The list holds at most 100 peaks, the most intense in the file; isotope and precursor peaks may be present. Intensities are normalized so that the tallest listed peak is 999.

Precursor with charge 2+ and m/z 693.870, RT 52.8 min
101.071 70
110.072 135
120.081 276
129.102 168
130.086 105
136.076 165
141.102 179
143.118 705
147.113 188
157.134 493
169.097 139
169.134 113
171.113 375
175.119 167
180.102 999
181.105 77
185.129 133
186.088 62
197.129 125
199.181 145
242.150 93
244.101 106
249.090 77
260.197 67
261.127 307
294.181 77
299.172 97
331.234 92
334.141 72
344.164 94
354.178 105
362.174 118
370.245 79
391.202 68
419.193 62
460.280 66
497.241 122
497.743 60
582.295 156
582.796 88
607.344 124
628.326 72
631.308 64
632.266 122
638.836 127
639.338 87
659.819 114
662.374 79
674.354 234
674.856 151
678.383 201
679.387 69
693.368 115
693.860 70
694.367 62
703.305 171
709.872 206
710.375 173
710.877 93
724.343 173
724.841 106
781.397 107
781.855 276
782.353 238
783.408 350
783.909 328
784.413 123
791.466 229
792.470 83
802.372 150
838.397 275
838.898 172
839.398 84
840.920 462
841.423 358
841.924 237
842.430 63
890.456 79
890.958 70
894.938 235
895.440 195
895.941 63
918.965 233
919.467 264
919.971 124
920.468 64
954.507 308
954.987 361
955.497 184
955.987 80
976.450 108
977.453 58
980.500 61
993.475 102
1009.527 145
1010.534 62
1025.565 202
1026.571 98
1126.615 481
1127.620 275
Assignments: 120.081 (immonium F) | 129.102 (y1-18) | 130.086 (y1-17) | 136.076 (immonium Y) | 147.113 (y1) | 197.129 (b2-64) | 260.197 (y2) | 261.127 (b2) | 331.234 (y3) | 344.164 (b3-18) | 362.174 (b3) | 419.193 (internal AFEA) | 460.280 (y4) | 607.344 (y5) | 628.326 (y11-18^2) | 678.383 (y6) | 679.387 (y6 isotope) | 791.466 (y7) | 792.470 (y7 isotope) | 1025.565 (y9) | 1026.571 (y9 isotope) | 1126.615 (y10) | 1127.620 (y10 isotope)
Match: LM[+15.9949]TAYLAFEALK (confidence 0.99)
Calculated mass: 1385.7265 Da; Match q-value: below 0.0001; Protein match: serine-type D-Ala-D-Ala carboxypeptidase (dac, Q0KEW8); Precursor neutral mass: 1385.725 Da; Residues the ladder does not order: L1-M2, A4-Y5

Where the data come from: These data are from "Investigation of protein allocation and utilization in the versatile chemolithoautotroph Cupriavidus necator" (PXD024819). Derived from Cupriavidus necator H16. The sample: strain: H16 (DSM 428); genome: GCA_000009285.2; material: whole cells; setting: chemostat steady state; medium: minimal medium, ammonium limitation (fructose carbon source); dilution rate: 0.25 per hour. The sample was digested using trypsin. Data were collected with HCD fragmentation on Q Exactive HF.